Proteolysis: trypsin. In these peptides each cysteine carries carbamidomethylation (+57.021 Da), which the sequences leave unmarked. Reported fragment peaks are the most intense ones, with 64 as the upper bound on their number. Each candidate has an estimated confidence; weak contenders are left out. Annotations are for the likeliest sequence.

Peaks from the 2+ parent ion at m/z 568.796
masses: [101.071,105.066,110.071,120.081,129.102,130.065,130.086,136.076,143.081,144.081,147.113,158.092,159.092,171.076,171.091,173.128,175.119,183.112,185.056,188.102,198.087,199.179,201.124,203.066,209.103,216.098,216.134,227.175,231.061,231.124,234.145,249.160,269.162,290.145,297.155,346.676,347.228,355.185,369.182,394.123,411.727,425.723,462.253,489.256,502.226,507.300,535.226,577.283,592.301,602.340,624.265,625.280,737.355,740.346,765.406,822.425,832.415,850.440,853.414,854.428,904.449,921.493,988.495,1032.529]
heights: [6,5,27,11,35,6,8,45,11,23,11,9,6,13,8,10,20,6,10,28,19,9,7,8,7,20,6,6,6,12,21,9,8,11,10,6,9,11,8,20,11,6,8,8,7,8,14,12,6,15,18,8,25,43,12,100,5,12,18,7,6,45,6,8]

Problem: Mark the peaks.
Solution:
y1+: 175.119
y3+: 489.256
y4+: 602.340
y5+: 765.406
y6+: 822.425
y7+: 921.493
b2+: 216.098
y1-NH3+: 158.092
b2-H2O+: 198.087
b3-H2O+: 297.155
a2+: 188.102
imm(Q): 101.071
imm(Y): 136.076
imm(W): 159.092

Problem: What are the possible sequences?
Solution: NTVGYLQWR (confidence 0.99)